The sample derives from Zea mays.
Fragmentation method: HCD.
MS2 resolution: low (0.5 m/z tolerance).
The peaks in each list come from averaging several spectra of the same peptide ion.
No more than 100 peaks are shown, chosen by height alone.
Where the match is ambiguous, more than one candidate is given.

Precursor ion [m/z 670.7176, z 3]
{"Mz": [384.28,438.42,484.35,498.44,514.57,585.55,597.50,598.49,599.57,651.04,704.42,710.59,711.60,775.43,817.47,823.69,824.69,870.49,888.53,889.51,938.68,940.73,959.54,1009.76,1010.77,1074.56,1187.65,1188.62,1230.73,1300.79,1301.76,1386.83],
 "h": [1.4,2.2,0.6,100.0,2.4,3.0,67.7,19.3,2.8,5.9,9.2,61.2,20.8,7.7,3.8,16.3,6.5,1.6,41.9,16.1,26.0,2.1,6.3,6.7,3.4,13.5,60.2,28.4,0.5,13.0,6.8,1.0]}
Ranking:
#1 LAGDRYPDLADLLVPLLR 90%
Modifications: none | Elemental formula: C92H152N24O26 | Bonds covered: 7 of 17 | Residues whose order the peaks leave open: L1-D8, P15-R18
Fragment assignments: y4 = 498.44; y5 +V = 597.50; y6 +L = 710.59; y7 +L = 823.69; y8 +D = 938.68; y9 +A = 1009.76; b8 = 888.53; b11 +LAD = 1187.65; b12 +L = 1300.79; b12^2 = 651.04; b8-H2O = 870.49; b11-H2O^2 = 585.55; y5 iso1 = 598.49; y6 iso1 = 711.60; y7 iso1 = 824.69; b8 iso1 = 889.51; y9 iso1 = 1010.77; b11 iso1 = 1188.62; b12 iso1 = 1301.76